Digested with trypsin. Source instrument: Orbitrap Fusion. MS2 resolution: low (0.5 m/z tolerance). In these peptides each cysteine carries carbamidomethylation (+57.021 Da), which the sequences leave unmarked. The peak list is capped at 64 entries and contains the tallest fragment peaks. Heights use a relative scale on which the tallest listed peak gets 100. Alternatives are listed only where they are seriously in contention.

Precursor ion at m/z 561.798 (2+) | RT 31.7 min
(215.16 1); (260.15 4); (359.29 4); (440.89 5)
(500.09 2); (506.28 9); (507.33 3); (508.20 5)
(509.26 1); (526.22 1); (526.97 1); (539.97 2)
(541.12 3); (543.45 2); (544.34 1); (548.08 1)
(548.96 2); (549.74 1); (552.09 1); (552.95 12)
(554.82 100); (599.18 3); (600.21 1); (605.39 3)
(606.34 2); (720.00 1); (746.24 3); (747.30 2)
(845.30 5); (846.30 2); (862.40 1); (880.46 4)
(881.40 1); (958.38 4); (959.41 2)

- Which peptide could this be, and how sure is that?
  EIDCVFVLK
Match confidence: 99%

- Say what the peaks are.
  260.15 -> y2 | 359.29 -> y3 | 440.89 -> y7^2 | 506.28 -> y4 | 507.33 -> y4 isotope | 552.95 -> precursor-18^2 | 599.18 -> b5-18 | 600.21 -> b5-18 isotope | 605.39 -> y5 | 746.24 -> b6-18 | 747.30 -> b6-18 isotope | 845.30 -> b7-18 | 846.30 -> b7-18 isotope | 880.46 -> y7 | 881.40 -> y7 isotope | 958.38 -> b8-18 | 959.41 -> b8-18 isotope

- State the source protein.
  [Fe-Fe] hydrogenase large subunit C-terminal domain-containing protein (PTZ04_11265, A0ABT5UPX6), residues 410 to 418 (other genes whose proteins hold it: 2).

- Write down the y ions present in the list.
  y2, y3, y4, y5 and y7.

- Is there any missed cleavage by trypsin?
  No site was missed.